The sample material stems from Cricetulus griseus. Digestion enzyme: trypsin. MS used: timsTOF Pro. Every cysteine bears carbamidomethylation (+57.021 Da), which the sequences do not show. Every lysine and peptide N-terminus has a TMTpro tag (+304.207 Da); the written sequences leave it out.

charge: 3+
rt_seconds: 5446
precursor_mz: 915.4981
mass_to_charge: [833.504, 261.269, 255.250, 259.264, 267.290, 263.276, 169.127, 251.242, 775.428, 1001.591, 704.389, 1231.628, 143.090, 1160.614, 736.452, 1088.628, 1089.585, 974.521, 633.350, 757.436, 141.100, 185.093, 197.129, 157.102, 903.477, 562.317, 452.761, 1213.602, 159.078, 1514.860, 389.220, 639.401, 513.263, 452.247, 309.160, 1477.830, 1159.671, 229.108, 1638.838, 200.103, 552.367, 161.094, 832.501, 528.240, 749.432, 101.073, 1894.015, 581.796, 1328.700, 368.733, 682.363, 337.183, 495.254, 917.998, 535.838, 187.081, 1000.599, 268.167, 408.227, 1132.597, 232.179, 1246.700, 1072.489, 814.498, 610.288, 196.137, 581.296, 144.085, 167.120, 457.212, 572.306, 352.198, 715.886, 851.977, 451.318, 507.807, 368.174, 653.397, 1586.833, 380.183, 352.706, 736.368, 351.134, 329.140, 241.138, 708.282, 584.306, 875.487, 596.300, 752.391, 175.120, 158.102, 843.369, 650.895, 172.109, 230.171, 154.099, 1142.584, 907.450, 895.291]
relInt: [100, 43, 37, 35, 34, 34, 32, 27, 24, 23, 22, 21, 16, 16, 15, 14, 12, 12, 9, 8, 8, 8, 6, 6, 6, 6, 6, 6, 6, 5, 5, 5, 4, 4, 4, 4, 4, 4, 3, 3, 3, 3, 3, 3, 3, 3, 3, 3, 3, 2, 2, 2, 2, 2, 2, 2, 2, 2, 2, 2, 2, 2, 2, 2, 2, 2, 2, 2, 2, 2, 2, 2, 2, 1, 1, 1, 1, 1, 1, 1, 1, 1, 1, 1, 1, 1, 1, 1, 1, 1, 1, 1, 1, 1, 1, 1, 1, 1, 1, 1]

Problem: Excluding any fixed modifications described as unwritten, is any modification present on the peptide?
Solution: None.

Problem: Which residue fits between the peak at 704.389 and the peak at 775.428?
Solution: Gap 71.039: alanine (A), residue mass 71.037.

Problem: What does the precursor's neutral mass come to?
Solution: 2743.472 Da, which is the difference m/z − 1.00728 multiplied by 3.

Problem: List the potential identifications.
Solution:
1) DAAAAAQADAAPVASASPAPPSTK: 99%

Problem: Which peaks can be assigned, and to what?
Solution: 268.167 internal APV, 368.733 y4(2+), 451.318 y1, 552.367 y2, 562.317 b3, 633.350 b4, 639.401 y3, 704.389 b5, 736.452 y4, 757.436 y13(2+), 775.428 b6, 833.504 y5, 875.487 a7, 903.477 b7, 974.521 b8, 1001.591 y7, 1088.628 y8, 1142.584 b10-18, 1159.671 y9, 1213.602 b11-18, 1231.628 b11, 1246.700 y10, 1638.838 b16-18

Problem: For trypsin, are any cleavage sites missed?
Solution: No site was missed.